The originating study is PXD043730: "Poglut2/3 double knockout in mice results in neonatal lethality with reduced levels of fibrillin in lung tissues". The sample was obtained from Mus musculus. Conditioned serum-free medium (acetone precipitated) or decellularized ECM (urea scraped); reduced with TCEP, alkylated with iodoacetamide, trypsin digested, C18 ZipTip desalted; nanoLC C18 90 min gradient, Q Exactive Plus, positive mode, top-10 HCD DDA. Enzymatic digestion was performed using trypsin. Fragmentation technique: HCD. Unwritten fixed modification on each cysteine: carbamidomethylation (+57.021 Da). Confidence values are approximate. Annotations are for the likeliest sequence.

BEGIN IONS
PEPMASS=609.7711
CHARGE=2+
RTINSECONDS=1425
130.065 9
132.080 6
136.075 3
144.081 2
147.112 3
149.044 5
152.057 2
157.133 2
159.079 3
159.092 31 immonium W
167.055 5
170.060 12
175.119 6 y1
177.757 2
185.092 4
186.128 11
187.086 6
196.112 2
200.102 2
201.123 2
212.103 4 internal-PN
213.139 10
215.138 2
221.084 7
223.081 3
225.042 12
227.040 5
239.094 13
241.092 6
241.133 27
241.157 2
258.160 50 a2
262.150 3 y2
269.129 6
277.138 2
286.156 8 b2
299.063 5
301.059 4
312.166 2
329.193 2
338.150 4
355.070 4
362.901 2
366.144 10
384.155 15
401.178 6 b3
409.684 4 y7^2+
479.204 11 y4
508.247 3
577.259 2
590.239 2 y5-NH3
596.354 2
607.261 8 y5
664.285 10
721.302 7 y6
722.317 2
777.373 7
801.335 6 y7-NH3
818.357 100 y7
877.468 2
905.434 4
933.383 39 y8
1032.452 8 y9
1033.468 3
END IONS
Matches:
* WVDPNQGCSR - 99%
Theoretical neutral mass: 1217.5248 Da
Error: +2.4 ppm
Intensity explained: 53%
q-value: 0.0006
Precursor neutral mass: 1217.528 Da
Cleavage: one end was not made by the enzyme
Order not shown by the fragments: G7-C8